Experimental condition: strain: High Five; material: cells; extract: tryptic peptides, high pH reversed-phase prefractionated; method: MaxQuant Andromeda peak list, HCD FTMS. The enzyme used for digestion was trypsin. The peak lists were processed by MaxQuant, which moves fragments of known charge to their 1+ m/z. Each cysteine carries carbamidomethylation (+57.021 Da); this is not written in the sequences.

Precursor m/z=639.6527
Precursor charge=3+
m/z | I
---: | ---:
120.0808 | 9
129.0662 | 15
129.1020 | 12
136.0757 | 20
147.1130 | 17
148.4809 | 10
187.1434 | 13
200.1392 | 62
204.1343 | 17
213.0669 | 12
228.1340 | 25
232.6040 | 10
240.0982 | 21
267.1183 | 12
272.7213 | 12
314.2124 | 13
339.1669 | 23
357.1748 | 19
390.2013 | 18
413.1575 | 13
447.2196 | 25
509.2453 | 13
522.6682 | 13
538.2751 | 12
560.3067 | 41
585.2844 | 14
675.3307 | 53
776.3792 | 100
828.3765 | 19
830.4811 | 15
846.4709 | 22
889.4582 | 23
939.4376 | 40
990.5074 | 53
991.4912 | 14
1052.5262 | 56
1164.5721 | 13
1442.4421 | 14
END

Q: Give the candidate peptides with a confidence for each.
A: EQVLDGADVTITDLGADGK
Confidence: very high

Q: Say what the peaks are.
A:
776.3792 → y8
200.1392 → internal QV-CO
675.3307 → y7
990.5074 → y10
560.3067 → y6
228.1340 → internal QV
447.2196 → y5
339.1669 → b3-H2O
889.4582 → y9
240.0982 → b2-H2O
828.3765 → b8
357.1748 → b3
390.2013 → y4
204.1343 → y2
147.1130 → y1
129.0662 → internal GA
585.2844 → b5
129.1020 → y1-H2O

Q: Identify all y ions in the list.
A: y1, y2, y4, y5, y6, y7, y8, y9 and y10.

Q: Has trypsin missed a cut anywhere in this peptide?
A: None.

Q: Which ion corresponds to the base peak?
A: The ion y8 gives the peak at m/z 776.3792; it corresponds to the last 8 residues (TDLGADGK), charge 1+.

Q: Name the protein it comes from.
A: Protein transport protein sec16 (LOC113494061, A0A7E5VI51, Trichoplusia ni), residues 815 to 833.